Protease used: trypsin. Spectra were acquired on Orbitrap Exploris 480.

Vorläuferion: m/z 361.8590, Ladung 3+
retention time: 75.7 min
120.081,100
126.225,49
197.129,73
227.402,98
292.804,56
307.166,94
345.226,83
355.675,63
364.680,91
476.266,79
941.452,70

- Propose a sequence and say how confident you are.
  ELLDHMGIR, probability 99%

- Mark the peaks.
  307.166 is y5++; 345.226 is y3+; 355.675 is y6-H2O++; 364.680 is y6++; 476.266 is y4+

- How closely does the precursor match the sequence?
  Calculated m/z 361.8587 implies an error of +0.8 ppm.